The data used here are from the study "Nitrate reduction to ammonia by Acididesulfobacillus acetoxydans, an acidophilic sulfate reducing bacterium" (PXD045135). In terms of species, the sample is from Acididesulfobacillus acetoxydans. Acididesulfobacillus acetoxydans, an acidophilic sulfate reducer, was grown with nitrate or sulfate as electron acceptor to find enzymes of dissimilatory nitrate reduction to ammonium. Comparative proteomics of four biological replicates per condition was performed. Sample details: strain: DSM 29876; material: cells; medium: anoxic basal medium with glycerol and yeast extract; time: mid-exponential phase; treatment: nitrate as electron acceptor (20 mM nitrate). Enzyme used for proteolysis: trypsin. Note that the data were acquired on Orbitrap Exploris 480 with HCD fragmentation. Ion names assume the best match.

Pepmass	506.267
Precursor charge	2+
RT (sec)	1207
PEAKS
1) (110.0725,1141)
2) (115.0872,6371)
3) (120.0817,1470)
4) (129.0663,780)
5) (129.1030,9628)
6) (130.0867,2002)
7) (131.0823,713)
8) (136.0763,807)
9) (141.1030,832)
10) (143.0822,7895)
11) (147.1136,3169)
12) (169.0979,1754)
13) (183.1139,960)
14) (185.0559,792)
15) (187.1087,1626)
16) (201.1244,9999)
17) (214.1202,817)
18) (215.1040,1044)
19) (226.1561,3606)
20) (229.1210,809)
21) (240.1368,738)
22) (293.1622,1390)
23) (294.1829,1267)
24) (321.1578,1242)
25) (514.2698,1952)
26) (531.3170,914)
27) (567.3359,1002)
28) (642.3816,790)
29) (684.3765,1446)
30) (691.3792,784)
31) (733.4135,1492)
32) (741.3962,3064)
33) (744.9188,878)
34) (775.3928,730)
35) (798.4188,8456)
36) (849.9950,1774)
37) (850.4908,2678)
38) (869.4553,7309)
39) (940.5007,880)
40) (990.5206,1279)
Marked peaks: y1 (147.1136) | y2 (294.1829) | y4 (514.2698) | y6 (684.3765) | y7 (741.3962) | y8 (798.4188) | y9 (869.4553) | y10 (940.5007) | b2 (143.0822) | b3 (214.1202) | y1-H2O (129.1030) | y1-NH3 (130.0867) | a2 (115.0872) | int AG (129.0663) | immonium F (120.0817) | immonium Y (136.0763)
Call: AAAGGGLGYFK
Match probability: 0.99
Close rivals: nothing close
Formula: C47H70N12O13; Monoisotopic mass: 1010.5185 Da; Intensity explained: 60%; Source protein: MazG nucleotide pyrophosphohydrolase domain protein (DEACI_0533, A0A8S0W6J5); Neutral mass: 1010.519 Da